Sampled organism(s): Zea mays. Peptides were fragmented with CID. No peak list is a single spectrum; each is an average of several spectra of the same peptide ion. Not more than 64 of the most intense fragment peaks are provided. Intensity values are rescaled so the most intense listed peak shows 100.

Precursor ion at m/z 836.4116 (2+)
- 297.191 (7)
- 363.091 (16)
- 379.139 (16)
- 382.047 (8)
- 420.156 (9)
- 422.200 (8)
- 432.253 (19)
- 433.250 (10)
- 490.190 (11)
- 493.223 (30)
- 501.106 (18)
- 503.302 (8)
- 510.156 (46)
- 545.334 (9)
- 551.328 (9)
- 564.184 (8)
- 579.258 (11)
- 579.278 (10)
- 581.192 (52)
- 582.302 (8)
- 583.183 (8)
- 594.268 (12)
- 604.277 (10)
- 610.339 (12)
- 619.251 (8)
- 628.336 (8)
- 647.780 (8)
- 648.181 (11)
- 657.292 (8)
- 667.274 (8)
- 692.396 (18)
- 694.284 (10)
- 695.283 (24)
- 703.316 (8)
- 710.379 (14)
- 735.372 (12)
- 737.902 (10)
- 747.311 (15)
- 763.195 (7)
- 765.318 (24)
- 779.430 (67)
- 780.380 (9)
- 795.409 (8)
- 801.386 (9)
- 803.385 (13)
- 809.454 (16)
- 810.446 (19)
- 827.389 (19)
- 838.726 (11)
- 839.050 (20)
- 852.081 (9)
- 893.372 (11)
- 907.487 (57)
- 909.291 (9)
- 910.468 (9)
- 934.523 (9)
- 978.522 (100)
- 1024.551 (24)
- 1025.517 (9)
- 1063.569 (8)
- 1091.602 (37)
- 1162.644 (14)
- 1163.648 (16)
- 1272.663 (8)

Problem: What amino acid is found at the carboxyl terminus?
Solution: Arginine (R).

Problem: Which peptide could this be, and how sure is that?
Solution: DSC[Carbamidomethyl]FALAQSFLSGLR
Match confidence: 0.99

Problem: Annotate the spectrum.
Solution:
* 978.522 = y9
* 779.430 = y7
* 907.487 = y8
* 581.192 = b5
* 510.156 = b4
* 1091.602 = y10
* 765.318 = b7
* 432.253 = y4
* 827.389 = parent-H2O^2+
* 692.396 = y6
* 379.139 = C[Carbamidomethyl]FA internal
* 363.091 = b3
* 1163.648 = y11 isotope
* 747.311 = b7-H2O
* 1162.644 = y11
* 735.372 = y13^2+
* 893.372 = b8
* 433.250 = y4 isotope
* 694.284 = b6
* 545.334 = y5

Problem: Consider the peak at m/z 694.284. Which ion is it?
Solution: You are looking at b6 at m/z 694.284, which corresponds to the first 6 residues (DSCFAL), charge 1+.

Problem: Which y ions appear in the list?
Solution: y4, y5, y6, y7, y8, y9, y10, y11 and y13.

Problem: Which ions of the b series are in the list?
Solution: b3, b4, b5, b6, b7 and b8.